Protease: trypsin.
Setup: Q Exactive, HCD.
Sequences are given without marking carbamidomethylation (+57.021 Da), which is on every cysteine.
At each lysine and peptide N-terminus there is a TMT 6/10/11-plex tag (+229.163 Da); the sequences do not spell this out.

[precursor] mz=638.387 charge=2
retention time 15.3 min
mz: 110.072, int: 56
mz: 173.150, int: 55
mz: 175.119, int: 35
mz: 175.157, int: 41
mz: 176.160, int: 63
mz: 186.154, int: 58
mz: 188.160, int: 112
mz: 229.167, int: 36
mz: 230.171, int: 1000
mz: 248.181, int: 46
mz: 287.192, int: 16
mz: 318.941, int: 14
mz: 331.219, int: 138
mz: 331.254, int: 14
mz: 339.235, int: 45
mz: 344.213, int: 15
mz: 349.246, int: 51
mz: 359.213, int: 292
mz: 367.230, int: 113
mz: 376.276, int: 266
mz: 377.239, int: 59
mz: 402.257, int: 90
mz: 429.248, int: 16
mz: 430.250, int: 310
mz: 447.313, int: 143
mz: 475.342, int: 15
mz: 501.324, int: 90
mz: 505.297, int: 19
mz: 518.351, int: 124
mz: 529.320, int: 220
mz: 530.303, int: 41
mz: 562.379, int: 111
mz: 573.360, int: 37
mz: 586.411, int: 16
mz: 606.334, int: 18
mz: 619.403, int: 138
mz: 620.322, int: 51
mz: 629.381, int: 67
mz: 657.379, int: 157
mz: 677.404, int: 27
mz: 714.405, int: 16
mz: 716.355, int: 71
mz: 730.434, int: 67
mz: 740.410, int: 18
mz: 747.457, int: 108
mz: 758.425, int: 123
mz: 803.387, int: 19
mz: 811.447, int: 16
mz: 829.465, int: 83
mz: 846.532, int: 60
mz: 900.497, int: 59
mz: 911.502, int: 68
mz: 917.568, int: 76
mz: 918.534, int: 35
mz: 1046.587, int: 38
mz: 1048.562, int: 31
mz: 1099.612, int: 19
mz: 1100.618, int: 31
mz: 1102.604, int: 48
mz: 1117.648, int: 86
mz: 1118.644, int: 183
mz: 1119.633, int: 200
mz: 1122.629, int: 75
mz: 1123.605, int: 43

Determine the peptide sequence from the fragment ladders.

From precursor m/z 638.387 and charge 2+, the neutral mass comes to 1274.759 Da.

y ladder as read from the C-terminus, with water plus a proton (19.018) as the base:
y1 376.276: +357.258 = K(+229.16)
y2 447.313: +71.037 = A
y3 518.351: +71.038 = A
y4 619.403: +101.052 = T
y5 747.457: +128.054 = Q
y6 846.532: +99.075 = V
y7 917.568: +71.036 = A
Delta (MH+ - last y): 358.20 = E with the terminal +229.16

b ladder as read from the N-terminus, with a proton (1.007) as the base:
b1 359.213: +358.206 = E with the terminal +229.16
b2 430.250: +71.037 = A
b3 529.320: +99.070 = V
b4 657.379: +128.059 = Q
b5 758.425: +101.046 = T
b6 829.465: +71.040 = A
b7 900.497: +71.032 = A
MH+ minus water minus the last b ion: 357.26 = K(+229.16)

Match: EAVQTAAK, calculated mass 1274.760 Da.

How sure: 99%
Assigned peaks:
ion	m/z
tag ion	230.171
a1	331.219
b1	359.213
y1	376.276
a2	402.257
b2	430.250
y2	447.313
a3	501.324
y3	518.351
b3	529.320
y4	619.403
prec-H2O 2+	629.381
b4	657.379
y5-NH3	730.434
b5-H2O	740.410
y5	747.457
b5	758.425
b6-H2O	811.447
b6	829.465
y6	846.532
b7	900.497
y7	917.568